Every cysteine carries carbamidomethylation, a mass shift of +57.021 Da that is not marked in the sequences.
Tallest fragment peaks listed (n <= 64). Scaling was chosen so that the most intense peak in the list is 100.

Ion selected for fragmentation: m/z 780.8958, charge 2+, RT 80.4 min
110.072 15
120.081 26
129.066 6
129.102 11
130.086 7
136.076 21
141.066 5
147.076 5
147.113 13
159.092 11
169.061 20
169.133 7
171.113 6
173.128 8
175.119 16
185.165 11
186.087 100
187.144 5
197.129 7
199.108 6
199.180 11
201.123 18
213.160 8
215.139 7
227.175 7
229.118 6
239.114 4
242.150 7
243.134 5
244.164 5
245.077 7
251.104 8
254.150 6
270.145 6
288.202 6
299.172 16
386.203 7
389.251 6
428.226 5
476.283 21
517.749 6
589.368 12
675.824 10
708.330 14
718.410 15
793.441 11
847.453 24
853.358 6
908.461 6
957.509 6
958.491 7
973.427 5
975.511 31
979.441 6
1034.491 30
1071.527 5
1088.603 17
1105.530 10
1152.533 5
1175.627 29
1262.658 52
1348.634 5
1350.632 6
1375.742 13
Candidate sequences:
- VLGWAPVDENFSAR, 0.90
Elemental formula: C71H105N19O21 | Theoretical neutral mass: 1559.7732 Da | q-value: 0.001
Peak labels: {"175.119": "y1+", "1034.491": "y9+", "517.749": "y9++", "1105.530": "y10+", "1348.634": "y12+", "213.160": "b2+", "185.165": "a2+", "120.081": "imm(F)", "159.092": "imm(W)"}

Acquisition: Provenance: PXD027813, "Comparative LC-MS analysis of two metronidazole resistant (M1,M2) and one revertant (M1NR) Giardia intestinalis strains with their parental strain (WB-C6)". Sample species: Giardia lamblia ATCC 50803. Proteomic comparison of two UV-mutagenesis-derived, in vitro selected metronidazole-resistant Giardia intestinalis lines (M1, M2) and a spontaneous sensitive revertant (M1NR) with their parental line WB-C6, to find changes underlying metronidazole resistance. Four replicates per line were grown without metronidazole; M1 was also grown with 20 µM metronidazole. For digestion, trypsin was used. Acquisition details: instrument Q Exactive Plus, fragmentation HCD.